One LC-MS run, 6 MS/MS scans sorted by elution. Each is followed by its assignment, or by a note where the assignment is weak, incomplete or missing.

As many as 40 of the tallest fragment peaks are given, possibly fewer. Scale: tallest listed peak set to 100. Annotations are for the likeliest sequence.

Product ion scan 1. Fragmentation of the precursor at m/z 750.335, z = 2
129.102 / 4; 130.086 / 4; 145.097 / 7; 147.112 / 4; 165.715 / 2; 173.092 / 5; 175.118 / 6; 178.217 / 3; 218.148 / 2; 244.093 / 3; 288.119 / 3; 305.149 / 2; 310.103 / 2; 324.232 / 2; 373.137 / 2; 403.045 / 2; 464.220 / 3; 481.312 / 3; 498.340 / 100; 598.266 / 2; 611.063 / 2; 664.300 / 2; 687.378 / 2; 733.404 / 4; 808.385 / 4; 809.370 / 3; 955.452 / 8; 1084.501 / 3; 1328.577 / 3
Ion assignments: [(129.102, "y1-H2O"), (130.086, "y1-NH3"), (145.097, "a2"), (147.112, "y1"), (173.092, "b2"), (218.148, "y2"), (288.119, "b3"), (373.137, "int DQE"), (464.220, "y4"), (598.266, "y10-NH3 2+"), (664.300, "y11 2+"), (808.385, "y7"), (955.452, "y8"), (1084.501, "y9")]
ID: TADQEFSKEDMAK - 0.99
Matched intensity: 27%; Specificity: one end was not made by the enzyme; Stretches of unproven order: T1-A2, S7-E9, D10-M11

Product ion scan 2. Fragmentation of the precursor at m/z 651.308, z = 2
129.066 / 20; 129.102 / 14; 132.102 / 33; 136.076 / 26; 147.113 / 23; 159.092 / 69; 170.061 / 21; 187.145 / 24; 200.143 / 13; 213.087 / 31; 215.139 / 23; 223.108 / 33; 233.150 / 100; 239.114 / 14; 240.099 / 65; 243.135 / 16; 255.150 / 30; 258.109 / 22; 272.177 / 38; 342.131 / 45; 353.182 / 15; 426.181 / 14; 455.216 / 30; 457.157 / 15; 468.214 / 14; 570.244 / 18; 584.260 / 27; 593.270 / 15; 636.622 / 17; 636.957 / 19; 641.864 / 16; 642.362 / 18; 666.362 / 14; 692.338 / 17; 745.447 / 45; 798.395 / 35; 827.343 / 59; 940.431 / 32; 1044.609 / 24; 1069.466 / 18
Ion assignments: [(132.102, "y1"), (215.139, "y2-H2O"), (233.150, "y2"), (240.099, "b2-H2O"), (258.109, "b2"), (342.131, "int PDE"), (353.182, "b3-H2O"), (455.216, "int PDEL"), (457.157, "int DPDE"), (468.214, "b4-H2O"), (584.260, "int PDELE"), (798.395, "y7-H2O"), (827.343, "b7"), (940.431, "b8"), (1069.466, "b9")]
ID: EQLDPDELETI - 0.99
Matched intensity: 48%; Specificity: one end was not made by the enzyme; Stretches of unproven order: E1-Q2, L3-E7

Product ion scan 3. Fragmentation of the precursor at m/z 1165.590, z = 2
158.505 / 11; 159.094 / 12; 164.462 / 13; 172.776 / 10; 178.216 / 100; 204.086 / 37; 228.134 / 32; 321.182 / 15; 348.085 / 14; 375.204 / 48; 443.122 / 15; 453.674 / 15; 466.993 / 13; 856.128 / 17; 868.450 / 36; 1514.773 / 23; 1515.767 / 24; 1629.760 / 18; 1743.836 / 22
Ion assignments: [(228.134, "b2"), (321.182, "y3"), (375.204, "b3"), (868.450, "y8"), (1514.773, "y15"), (1515.767, "y15 13C"), (1629.760, "y16"), (1743.836, "y17")]
ID: INFLVNN[+0.9840]GGGQFLSPAEHISSK - 0.80 or INFLVN[+0.9840]NGGGQFLSPAEHISSK - 0.05

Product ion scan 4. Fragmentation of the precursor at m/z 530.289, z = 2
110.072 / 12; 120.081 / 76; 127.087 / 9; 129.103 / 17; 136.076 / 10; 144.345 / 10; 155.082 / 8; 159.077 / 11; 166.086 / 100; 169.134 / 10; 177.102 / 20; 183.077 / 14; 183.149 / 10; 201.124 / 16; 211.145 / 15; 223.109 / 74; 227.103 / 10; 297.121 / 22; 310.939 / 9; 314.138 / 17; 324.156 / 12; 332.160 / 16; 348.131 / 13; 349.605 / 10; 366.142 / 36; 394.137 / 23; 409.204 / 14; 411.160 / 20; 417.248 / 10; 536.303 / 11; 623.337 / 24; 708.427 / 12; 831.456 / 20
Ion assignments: [(120.081, "imm F"), (159.077, "int TG"), (166.086, "y1"), (183.149, "a2"), (201.124, "int SI"), (211.145, "b2"), (223.109, "y2"), (227.103, "int PE"), (314.138, "int PES"), (324.156, "y3"), (536.303, "b5"), (623.337, "b6")]
ID: LPVPESITGF - 0.99
Matched intensity: 54%; Specificity: one end was not made by the enzyme; Stretches of unproven order: L1-P2, V3-E5

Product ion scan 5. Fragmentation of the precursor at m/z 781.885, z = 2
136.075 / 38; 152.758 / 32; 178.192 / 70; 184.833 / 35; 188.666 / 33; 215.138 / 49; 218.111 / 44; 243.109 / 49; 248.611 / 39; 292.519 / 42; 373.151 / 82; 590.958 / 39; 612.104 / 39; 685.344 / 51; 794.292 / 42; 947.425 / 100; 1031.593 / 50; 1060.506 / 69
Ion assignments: [(215.138, "y2"), (243.109, "b2"), (373.151, "b3-NH3"), (947.425, "y8"), (1060.506, "y9")]
ID: QNFLLFDMTTHPV - 0.90
Matched intensity: 39%; Specificity: one end was not made by the enzyme; Stretches of unproven order: Q1-N2, F3-L4, F6-H11, P12-V13

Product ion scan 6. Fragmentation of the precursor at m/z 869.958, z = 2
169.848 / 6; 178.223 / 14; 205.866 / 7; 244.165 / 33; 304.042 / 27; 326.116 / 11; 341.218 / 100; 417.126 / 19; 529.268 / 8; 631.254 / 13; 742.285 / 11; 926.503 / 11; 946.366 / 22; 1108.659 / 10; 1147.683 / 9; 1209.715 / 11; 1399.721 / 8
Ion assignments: [(244.165, "y2"), (304.042, "b2"), (341.218, "y3"), (417.126, "b3"), (631.254, "b5"), (742.285, "b6-H2O"), (946.366, "b8"), (1108.659, "y10"), (1209.715, "y11")]
ID: C[+39.9949]C[+57.0215]ILTEEGLLLIPPK - 0.90
Matched intensity: 77%; Stretches of unproven order: C1-C2, E6-G8, P14-K15

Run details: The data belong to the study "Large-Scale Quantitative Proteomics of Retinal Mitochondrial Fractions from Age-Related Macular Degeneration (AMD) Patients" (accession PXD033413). Sample species: Homo sapiens. Conditions of this sample: material: retinal pigment epithelium, organelle-enriched fraction; clinical group: early AMD (Minnesota Grading System stage 2). Digestion: trypsin. The measurements were made on Orbitrap Fusion Lumos.